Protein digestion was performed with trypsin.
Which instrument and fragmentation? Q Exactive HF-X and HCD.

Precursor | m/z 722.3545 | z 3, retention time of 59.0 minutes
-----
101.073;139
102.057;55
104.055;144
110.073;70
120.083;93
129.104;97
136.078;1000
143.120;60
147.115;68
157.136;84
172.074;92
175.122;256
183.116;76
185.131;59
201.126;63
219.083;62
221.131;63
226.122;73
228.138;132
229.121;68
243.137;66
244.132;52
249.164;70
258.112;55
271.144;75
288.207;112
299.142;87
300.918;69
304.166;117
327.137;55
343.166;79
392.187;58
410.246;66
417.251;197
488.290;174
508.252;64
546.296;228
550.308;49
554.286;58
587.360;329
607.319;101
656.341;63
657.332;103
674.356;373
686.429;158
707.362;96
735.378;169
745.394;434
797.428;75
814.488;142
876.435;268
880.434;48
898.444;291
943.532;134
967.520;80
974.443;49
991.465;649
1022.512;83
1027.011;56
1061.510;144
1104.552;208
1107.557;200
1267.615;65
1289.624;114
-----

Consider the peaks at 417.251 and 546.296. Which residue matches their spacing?
The difference is 129.045, which corresponds to glutamate (E), residue mass 129.043.

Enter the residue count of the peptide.
It has 17 residues.

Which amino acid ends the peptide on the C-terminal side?
Arginine, symbol R.

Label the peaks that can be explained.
[(175.122, "y1"), (304.166, "y2"), (417.251, "y3"), (546.296, "y4"), (674.356, "y5"), (745.394, "y6"), (876.435, "y7"), (991.465, "y8"), (1104.552, "y9"), (1267.615, "y10"), (244.132, "b2"), (508.252, "b4"), (607.319, "b5"), (735.378, "b6"), (898.444, "b7"), (1061.510, "b8"), (1289.624, "b10"), (656.341, "y5-H2O"), (657.332, "y5-NH3"), (974.443, "y8-NH3"), (226.122, "b2-H2O"), (880.434, "b7-H2O"), (183.116, "int. TV-H2O"), (201.126, "int. TV"), (228.138, "int. VQ"), (229.121, "int. ID"), (243.137, "int. EL"), (258.112, "int. QE"), (299.142, "int. YY-CO"), (327.137, "int. YY"), (392.187, "int. YID"), (101.073, "immonium Q"), (102.057, "immonium E"), (104.055, "immonium M"), (136.078, "immonium Y")]

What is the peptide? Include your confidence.
* DKYTVQYYIDMAQELER: 99%

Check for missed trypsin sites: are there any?
Count: 1. Location: after K2.

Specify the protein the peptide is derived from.
Pyruvate carboxylase (MX635_04690, A0AAW8RC07, Carnobacterium divergens), residues 682 to 698; it is shared, with other genes numbering 1.

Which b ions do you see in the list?
b2, b4, b5, b6, b7, b8 and b10.

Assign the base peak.
m/z 136.078 represents immonium Y, namely the immonium ion of tyrosine.